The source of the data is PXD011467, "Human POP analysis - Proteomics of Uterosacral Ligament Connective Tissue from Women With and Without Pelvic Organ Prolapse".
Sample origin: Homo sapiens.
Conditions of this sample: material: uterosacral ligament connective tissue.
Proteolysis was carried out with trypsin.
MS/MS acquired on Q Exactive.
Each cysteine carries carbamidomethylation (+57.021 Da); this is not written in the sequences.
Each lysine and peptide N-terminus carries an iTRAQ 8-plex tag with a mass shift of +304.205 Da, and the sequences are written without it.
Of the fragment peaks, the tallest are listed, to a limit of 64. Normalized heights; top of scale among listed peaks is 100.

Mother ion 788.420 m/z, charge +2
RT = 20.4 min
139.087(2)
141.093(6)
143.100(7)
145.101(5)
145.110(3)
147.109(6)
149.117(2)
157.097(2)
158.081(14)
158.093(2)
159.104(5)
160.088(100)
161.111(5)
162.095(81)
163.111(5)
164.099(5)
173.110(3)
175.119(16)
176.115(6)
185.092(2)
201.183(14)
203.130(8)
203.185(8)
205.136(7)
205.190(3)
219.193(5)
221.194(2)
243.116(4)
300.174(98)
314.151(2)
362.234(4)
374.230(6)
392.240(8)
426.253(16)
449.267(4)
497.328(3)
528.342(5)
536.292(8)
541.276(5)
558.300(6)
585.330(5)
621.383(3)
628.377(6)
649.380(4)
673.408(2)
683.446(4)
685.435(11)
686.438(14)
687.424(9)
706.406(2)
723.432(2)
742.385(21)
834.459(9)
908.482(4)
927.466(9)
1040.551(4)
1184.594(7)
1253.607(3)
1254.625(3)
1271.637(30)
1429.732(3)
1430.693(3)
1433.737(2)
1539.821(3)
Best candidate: SGSLGQPSPSAQR
Conf.: 99%
Close rivals: -
Modifications: only the fixed ones
Molecular formula: C58[13C]7H110N21[15N]O23
Calculated mass: 1574.8319 Da
Cleavages seen: 8 of 12
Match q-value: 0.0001
From protein: Tensin-1 (TNS1, Q9HBL0)
Location: 1221-1233
Taxon: Homo sapiens
Observed mass: 1574.825 Da
Order taken from the database: P7-S8, P9-Q12
Explained peaks: 175.119 y1; 558.300 y5; 742.385 y7; 927.466 y9; 1040.551 y10; 1184.594 y12; 392.240 b1; 449.267 b2; 536.292 b3; 649.380 b4; 706.406 b5; 834.459 b6; 158.093 y1-NH3; 541.276 y5-NH3